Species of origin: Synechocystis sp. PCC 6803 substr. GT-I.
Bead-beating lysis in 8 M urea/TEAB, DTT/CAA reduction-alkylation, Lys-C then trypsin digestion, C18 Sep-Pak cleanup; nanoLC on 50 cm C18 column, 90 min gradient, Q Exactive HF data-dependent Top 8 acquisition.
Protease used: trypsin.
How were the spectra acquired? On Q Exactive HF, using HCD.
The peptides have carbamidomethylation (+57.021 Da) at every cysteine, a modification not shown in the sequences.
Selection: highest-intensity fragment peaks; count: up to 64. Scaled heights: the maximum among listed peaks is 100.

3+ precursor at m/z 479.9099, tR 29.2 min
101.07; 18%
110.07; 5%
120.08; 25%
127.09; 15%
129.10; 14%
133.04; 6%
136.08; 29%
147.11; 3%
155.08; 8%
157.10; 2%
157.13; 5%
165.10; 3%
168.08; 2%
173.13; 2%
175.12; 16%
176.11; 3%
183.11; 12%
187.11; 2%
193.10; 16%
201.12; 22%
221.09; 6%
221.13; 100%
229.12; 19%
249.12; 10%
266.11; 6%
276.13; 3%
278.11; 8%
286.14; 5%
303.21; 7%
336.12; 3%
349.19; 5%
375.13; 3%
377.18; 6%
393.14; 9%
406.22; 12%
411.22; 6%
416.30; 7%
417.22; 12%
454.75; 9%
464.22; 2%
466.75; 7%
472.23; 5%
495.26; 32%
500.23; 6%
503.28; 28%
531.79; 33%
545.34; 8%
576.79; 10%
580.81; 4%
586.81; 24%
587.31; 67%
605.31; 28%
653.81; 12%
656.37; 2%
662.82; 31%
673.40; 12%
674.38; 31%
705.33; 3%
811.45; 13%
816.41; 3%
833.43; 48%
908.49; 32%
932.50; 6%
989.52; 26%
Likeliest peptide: LDGYGVCQELRK (confidence 0.99)
PTMs: only the fixed ones
Mass error: -0.2 ppm
Share of listed intensity explained: 42%
Cleavages seen: 11 of 11
Protein: Probable transcriptional regulator ycf27 (slr0947, P74314)
Position in protein: 53-64
Species: Synechocystis sp.
Order not shown by the fragments: none
Assigned peaks: y6 (833.43), y8(2+) (495.26), y11(2+) (662.82), immonium Y (136.08), y10(2+) (605.31), y8 (989.52), a2 (201.12), b2 (229.12), immonium Q (101.07), y1-H2O (129.10), y11-H2O(2+) (653.81), y5 (673.40), y6(2+) (417.22), y9(2+) (576.79), int DGYG (393.14), int GYG (278.11), y4 (545.34), y7(2+) (466.75), y3 (416.30), y2 (303.21), y7 (932.50), immonium C(cam) (133.04), b3 (286.14), y1 (147.11), int DGY (336.12), y6-NH3 (816.41), y5-NH3 (656.37)
Probably mixed in: TFQGPPHGITVER, 3+, precursor 480.25. Ions: y1 (175.12), b2 (249.12), b3 (377.18), y6 (674.38), y7 (811.45), y8 (908.49)